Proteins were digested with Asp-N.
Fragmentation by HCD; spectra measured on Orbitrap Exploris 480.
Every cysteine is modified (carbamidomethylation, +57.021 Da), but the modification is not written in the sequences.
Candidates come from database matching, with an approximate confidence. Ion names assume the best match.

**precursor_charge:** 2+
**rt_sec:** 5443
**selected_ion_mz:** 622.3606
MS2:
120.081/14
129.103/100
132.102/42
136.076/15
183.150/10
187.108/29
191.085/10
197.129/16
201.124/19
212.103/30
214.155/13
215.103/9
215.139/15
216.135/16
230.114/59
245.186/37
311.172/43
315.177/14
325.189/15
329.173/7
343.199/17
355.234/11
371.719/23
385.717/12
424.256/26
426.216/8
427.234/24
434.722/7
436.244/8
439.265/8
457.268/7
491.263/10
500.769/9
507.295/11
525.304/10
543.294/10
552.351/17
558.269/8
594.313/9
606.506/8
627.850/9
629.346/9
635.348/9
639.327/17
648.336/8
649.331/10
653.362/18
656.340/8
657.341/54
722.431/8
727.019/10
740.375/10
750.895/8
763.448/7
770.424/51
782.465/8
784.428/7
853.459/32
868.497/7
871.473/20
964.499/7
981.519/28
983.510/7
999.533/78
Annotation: 132.102 is y1, 245.186 is y2, 558.269 is b5, 657.341 is b6, 329.173 is b6++, 770.424 is b7, 385.717 is b7++, 871.473 is b8, 436.244 is b8++, 999.533 is b9, 355.234 is y3-H2O, 457.268 is y4-NH3, 426.216 is b4-H2O, 639.327 is b6-H2O, 853.459 is b8-H2O, 427.234 is b8-H2O++, 981.519 is b9-H2O, 491.263 is b9-H2O++, 191.085 is a2, 629.346 is a6, 311.172 is PNV internal, 325.189 is LTQ-H2O internal, 343.199 is LTQ internal, 424.256 is PNVL internal, 439.265 is KPNV internal, 525.304 is PNVLT internal, 653.362 is PNVLTQ internal
Peptide: MSKPNVLTQIL
Certainty: 99%
Modified residues: none; Elemental formula: C55H98N14O16S; Theoretical neutral mass: 1242.7006 Da; Error: +4.9 ppm; Explained intensity: 51%; Precursor neutral mass: 1242.707 Da; Order taken from the database: M1-N5